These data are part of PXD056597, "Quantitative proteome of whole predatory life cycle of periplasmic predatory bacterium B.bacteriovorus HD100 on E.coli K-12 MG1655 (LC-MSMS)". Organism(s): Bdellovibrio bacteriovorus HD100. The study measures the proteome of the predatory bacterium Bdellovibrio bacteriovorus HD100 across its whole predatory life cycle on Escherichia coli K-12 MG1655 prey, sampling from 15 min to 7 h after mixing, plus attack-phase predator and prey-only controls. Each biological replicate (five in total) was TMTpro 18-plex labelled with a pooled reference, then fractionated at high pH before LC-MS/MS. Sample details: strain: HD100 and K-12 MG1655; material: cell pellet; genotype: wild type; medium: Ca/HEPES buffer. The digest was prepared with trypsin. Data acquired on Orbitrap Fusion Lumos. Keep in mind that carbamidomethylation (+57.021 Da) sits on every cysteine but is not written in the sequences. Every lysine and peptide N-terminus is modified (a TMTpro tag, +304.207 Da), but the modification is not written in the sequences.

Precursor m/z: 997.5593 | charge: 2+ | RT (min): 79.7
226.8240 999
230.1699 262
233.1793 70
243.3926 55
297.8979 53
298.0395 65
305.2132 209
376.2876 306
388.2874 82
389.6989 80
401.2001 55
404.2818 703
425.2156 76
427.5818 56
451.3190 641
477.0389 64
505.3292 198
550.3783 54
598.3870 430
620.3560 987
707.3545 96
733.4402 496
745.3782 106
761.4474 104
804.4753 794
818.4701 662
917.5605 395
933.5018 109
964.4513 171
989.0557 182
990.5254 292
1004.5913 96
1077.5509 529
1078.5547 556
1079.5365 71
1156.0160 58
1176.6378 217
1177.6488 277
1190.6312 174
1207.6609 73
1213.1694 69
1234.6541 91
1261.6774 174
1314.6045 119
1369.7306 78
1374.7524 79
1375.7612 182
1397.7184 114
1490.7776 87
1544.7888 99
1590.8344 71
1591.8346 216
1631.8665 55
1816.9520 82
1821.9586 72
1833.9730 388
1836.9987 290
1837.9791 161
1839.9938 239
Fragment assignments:
620.3560 b(3)+
804.4753 b(5)+
404.2818 b(1)+
818.4701 y(4)+
451.3190 y(1)+
1078.5547 y(7)+ isotope
1077.5509 y(7)+
733.4402 b(4)+
598.3870 y(2)+
917.5605 b(6)+
376.2876 a(1)+
990.5254 y(6)+
1177.6488 b(9)+ isotope
1176.6378 b(9)+
305.2132 whole tag
505.3292 b(2)+
1190.6312 y(8)+
1261.6774 y(9)+
933.5018 y(5)+
761.4474 y(3)+
1004.5913 b(7)+
1374.7524 y(10)+
1590.8344 y(12)+
401.2001 int(TDLA)
Best candidate: VTDLAISGDGYFK (99%)
Mods: only the fixed ones | Molecular formula: C79[13C]14H146N16[15N]4O27 | Calculated monoisotopic mass: 1993.1017 Da | Precursor error: +1.2 ppm | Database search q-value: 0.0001 | Source protein: Flagellar hook protein FlgE (flgE, Q6MHY9) | Protein's organism: Bdellovibrio bacteriovorus